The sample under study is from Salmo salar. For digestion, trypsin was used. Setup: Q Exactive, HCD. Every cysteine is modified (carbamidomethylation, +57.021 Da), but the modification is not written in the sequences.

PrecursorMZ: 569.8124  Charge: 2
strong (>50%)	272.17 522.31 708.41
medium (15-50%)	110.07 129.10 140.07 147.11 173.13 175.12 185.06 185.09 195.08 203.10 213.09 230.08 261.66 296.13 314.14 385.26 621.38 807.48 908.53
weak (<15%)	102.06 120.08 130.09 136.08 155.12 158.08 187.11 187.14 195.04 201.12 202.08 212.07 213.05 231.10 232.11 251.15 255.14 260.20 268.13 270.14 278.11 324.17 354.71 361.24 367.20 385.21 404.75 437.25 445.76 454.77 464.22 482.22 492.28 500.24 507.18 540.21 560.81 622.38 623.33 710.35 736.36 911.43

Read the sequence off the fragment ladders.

The 2+ precursor at m/z 569.8124 corresponds to a neutral mass of 1137.610 Da.

y series, read from the C-terminus, beginning at water plus a proton (19.018):
y1 175.12: +156.10 = R
y2 272.17: +97.05 = P
y3 385.26: +113.09 = L/I
y4 522.31: +137.05 = H
y5 621.38: +99.07 = V
y6 708.41: +87.03 = S
y7 807.48: +99.07 = V
y8 908.53: +101.05 = T
Step from the final y ion to the whole peptide (MH+): 230.09 = a mass that would fit E + T

These steps get as far as <gap 230.09>TVSVHLPR, leaving the gaps open. Read L as L or I.

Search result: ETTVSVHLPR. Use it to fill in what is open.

230.09 = ET (calculated 230.090)
Total: 1137.614 Da calculated, 1137.610 Da from the precursor.

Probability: 0.99
Fragment matches: 708.41 = y6, 272.17 = y2, 522.31 = y4, 314.14 = b3-H2O, 385.26 = y3, 173.13 = internal-TV-CO, 807.48 = y7, 908.53 = y8, 213.09 = b2-H2O, 110.07 = immonium H, 621.38 = y5, 175.12 = y1, 203.10 = a2, 324.17 = internal-SVH, 231.10 = b2, 201.12 = internal-TV, 354.71 = y6++, 445.76 = y8-H2O++, 255.14 = y2-NH3, 187.11 = internal-VS, 560.81 = prec-H2O++, 102.06 = a1, 437.25 = internal-SVHL, 454.77 = y8++, 500.24 = b5-H2O, 251.15 = internal-HL, 736.36 = b7-H2O